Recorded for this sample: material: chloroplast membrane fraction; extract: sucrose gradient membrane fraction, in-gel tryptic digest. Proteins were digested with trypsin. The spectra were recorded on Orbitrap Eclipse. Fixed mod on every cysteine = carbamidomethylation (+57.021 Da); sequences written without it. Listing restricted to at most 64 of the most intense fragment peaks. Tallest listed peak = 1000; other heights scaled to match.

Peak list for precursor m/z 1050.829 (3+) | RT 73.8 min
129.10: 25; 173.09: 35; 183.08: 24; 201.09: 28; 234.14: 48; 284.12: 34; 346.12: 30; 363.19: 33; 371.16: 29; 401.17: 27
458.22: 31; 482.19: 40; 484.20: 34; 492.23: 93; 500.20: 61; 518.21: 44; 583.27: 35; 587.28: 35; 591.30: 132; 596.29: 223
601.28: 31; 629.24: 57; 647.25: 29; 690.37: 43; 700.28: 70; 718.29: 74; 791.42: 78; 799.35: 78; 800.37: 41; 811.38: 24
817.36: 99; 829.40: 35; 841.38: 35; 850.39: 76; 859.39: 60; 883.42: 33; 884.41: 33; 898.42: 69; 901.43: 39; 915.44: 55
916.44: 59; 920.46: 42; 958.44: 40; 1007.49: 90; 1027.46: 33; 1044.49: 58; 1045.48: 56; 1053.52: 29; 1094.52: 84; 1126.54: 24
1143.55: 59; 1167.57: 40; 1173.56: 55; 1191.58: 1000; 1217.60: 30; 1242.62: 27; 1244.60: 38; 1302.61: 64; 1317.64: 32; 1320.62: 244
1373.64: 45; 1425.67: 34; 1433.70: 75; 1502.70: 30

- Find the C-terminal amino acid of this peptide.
  It is lysine (K).

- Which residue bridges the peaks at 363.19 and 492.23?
  Observed difference: 129.04. Matching residue: glutamate (E). Residue mass: 129.04.

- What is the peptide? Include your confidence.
  - EATSEEAVVEKAEENTLEPSSETVVEESK, probability 0.99

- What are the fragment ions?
  y11 = 1191.58 | y12 = 1320.62 | y11^2 = 596.29 | y5 = 591.30 | b8 = 817.36 | y4 = 492.23 | y9 = 1007.49 | y10 = 1094.52 | y7 = 791.42 | b8-H2O = 799.35 | b16-H2O^2 = 850.39 | y13 = 1433.70 | b7 = 718.29 | b7-H2O = 700.28 | b9-H2O = 898.42 | y12-H2O = 1302.61 | b5-H2O = 500.20 | b16^2 = 859.39 | b6-H2O = 629.24 | b10 = 1045.48 | b11 = 1173.56 | y2 = 234.14 | b13 = 1373.64 | b5 = 518.21 | y6 = 690.37 | y8 = 920.46 | y21^2 = 1167.57 | b12 = 1244.60 | a2 = 173.09 | b11^2 = 587.28 | b3-H2O = 284.12 | b10-H2O = 1027.46 | y3 = 363.19 | internal PSSETV = 601.28 | internal EKAE = 458.22 | b14 = 1502.70 | internal SEE = 346.12 | b4-H2O = 371.16 | y19^2 = 1053.52 | b6 = 647.25 | b2 = 201.09 | internal EPSS = 401.17 | y1-H2O = 129.10 | b2-H2O = 183.08